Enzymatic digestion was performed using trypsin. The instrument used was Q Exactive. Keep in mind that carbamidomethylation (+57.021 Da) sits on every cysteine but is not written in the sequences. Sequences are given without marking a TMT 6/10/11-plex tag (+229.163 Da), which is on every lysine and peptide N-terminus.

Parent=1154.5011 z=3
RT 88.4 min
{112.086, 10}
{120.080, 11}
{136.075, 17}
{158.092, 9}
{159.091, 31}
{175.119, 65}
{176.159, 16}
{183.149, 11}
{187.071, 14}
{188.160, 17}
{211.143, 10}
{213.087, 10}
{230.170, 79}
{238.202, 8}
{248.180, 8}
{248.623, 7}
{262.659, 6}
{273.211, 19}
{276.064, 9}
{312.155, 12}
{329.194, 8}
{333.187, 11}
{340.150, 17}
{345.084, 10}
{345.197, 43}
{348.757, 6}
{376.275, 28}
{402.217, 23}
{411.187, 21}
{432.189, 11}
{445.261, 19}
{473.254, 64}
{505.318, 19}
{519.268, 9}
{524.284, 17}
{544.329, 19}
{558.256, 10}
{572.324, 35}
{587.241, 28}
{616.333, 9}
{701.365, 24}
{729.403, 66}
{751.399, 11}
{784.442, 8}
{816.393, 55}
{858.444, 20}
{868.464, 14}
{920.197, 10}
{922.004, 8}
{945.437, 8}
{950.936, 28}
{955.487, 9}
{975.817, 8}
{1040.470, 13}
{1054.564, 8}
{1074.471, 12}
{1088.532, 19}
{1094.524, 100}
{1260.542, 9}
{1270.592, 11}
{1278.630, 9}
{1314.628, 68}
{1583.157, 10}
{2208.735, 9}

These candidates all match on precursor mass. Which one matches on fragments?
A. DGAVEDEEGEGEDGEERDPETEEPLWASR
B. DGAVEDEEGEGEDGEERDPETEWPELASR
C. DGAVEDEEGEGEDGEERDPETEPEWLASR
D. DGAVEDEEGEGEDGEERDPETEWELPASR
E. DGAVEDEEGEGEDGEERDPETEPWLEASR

(A)
Totals of matched b and y ions: 17 for A, 15 for B, 15 for C, 15 for D and 15 for E.

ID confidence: very high, 99%
Annotation:
  112.09 Imm-R-NH3
  158.09 y1-NH3+
  159.09 Imm-W
  175.12 y1+
  183.15 internal-PL-CO
  187.07 internal-EG
  211.14 internal-PL
  213.09 internal-DP
  230.17 tag ion
  333.19 y3+
  345.20 b1+
  402.22 b2+
  445.26 a3+
  473.25 b3+
  519.27 y4+
  544.33 a4+
  572.32 b4+
  701.37 b5+
  729.40 y6+
  816.39 b6+
  858.44 y7+
  945.44 b7+
  950.94 y16++
  1074.47 b8+
  1088.53 y9+
  1260.54 b10+
  1314.63 y11+